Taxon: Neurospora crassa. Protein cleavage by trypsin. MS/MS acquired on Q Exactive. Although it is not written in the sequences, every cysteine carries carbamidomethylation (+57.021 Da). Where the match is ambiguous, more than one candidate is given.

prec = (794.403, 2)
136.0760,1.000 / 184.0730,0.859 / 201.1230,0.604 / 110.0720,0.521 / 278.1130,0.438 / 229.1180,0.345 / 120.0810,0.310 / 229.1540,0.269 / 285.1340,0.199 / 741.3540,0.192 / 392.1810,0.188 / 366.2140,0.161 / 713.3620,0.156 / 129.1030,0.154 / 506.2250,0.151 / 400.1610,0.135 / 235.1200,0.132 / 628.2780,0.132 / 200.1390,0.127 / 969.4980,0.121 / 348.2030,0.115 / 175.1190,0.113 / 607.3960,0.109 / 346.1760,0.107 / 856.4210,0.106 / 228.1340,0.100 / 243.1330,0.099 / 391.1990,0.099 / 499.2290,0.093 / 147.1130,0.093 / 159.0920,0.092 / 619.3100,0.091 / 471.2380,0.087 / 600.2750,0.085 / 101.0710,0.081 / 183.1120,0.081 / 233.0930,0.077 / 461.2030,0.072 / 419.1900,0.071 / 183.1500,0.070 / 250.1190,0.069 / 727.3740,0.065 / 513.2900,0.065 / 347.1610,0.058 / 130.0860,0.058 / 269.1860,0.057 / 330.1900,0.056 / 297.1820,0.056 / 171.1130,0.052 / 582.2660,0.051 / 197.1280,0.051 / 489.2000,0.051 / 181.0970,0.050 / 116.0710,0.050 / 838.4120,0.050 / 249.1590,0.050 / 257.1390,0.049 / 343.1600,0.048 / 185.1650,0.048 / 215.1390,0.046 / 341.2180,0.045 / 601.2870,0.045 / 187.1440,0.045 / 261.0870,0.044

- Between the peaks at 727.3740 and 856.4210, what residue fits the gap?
  The residue mass of glutamate (E) is 129.0426, which matches the gap of 129.0470.

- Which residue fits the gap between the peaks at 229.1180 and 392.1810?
  Delta = 163.0630; match: tyrosine (Y) (residue mass 163.0633).

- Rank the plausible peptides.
  DLYNILEVDFHPL
Match confidence: 99%
Other possibilities: nothing close

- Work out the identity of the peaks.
  110.0720  imm H
120.0810  imm F
136.0760  imm Y
200.1390  NI-CO internal
201.1230  a2
215.1390  LE-CO internal
228.1340  NI internal
229.1180  b2
229.1540  y2
235.1200  HP internal
243.1330  LE internal
250.1190  YN-CO internal
257.1390  FH-CO internal
278.1130  YN internal
285.1340  FH internal
341.2180  NIL internal
348.2030  y3-H2O
366.2140  y3
391.1990  LYN internal
392.1810  b3
400.1610  DFH internal
489.2000  b4-NH3
499.2290  VDFH internal
506.2250  b4
619.3100  b5
727.3740  y6
838.4120  y7-H2O
856.4210  y7
969.4980  y8

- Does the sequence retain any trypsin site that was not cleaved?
  There are none.